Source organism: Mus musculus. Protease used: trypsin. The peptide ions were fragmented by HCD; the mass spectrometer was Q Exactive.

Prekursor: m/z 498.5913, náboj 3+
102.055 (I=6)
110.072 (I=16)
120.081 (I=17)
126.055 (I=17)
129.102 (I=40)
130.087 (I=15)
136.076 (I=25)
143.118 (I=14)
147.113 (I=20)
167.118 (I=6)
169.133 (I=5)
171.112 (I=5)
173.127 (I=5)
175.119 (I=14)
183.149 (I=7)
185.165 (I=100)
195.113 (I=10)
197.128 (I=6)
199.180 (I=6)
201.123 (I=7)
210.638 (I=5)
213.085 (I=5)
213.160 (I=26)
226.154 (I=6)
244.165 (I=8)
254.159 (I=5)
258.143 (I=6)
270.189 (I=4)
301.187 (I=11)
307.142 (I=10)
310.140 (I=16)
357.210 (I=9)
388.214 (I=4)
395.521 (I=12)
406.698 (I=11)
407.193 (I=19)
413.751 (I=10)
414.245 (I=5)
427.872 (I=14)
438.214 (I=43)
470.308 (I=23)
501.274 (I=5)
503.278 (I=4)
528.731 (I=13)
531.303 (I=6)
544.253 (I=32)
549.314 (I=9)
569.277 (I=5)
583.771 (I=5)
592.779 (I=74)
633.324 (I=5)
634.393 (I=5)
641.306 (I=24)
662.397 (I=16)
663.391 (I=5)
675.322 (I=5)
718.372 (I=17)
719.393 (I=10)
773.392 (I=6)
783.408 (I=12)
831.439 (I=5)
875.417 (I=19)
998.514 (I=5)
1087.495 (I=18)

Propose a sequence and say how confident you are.
1. VIPPPDWRPEC(cam)K (almost certain, 99%)

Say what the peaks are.
a2 185.165
y9++ 592.779
y6++ 438.214
y1-H2O 129.102
y8++ 544.253
b2 213.160
y10++ 641.306
y1 147.113
y6 875.417
internal PPPD 407.193
y8 1087.495
internal PPD 310.140
y1-NH3 130.087
y10+++ 427.872
y9+++ 395.521
y2 307.142
internal PP 195.113
imm. E 102.055
internal PP-CO 167.118
internal PD 213.085
internal RP 254.159
y9-H2O++ 583.771